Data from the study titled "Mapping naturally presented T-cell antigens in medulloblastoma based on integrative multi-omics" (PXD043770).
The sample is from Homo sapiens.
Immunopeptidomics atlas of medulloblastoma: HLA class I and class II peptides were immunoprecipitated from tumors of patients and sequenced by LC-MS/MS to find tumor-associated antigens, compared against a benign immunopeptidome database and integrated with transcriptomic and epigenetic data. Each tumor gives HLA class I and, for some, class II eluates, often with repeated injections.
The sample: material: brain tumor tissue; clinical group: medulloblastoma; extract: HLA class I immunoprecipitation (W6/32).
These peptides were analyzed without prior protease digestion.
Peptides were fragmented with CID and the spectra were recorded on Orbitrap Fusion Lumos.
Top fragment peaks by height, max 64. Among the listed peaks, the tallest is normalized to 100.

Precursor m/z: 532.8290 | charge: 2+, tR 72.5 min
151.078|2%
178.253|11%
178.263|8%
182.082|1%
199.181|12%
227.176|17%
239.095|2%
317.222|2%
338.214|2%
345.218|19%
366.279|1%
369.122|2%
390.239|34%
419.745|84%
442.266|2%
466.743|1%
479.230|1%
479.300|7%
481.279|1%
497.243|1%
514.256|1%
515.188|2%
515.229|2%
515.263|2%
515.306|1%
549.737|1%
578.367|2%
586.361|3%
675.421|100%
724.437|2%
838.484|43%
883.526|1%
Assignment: LLYPVPLIH
Est. probability: 99%
Chemical formula: C54H85N11O11; Calculated mass: 1063.6430 Da; Precursor error: +0.4 ppm; Share of listed intensity explained: 82%; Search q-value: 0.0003; Protein: Kinesin-like protein KIF1B (KIF1B, O60333); Protein positions: 983-991; Observed mass: 1063.643 Da
Peak annotations: 199.181 (a2) | 227.176 (b2) | 338.214 (y6++) | 390.239 (b3) | 419.745 (y7++) | 479.300 (y4) | 578.367 (y5) | 586.361 (b5) | 675.421 (y6) | 838.484 (y7)